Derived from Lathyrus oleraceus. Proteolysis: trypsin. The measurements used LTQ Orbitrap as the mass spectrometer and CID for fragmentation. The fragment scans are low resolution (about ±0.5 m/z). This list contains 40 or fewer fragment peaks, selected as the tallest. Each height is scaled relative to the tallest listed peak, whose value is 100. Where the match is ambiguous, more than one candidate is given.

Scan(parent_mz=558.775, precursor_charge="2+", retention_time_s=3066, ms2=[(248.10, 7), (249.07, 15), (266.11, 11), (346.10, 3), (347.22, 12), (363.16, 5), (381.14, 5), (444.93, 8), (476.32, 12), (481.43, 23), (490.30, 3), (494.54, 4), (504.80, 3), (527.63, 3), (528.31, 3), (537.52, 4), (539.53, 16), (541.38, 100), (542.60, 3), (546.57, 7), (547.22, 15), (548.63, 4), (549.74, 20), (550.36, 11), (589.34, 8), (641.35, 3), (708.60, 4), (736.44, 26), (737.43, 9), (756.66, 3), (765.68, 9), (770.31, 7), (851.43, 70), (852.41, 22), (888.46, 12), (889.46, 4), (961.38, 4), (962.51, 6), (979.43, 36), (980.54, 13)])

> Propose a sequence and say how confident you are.
HQDFIEATR - almost certain

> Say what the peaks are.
[(347.22, "y3"), (476.32, "y4"), (589.34, "y5"), (736.44, "y6"), (851.43, "y7"), (979.43, "y8"), (490.30, "y8^2+"), (266.11, "b2"), (381.14, "b3"), (528.31, "b4"), (641.35, "b5"), (770.31, "b6"), (961.38, "y8-H2O"), (962.51, "y8-NH3"), (481.43, "y8-H2O^2+"), (248.10, "b2-H2O"), (249.07, "b2-NH3"), (363.16, "b3-H2O"), (549.74, "p-H2O^2+"), (737.43, "y6 M+1"), (852.41, "y7 M+1"), (980.54, "y8 M+1")]

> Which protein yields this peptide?
Aspartic proteinase (KIW84_030721, A0A9D4XQI1, Pisum sativum), residues 171 to 179; the same sequence is also encoded elsewhere (other genes: 1).

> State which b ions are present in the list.
b2, b3, b4, b5 and b6.

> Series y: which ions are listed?
y3, y4, y5, y6, y7 and y8.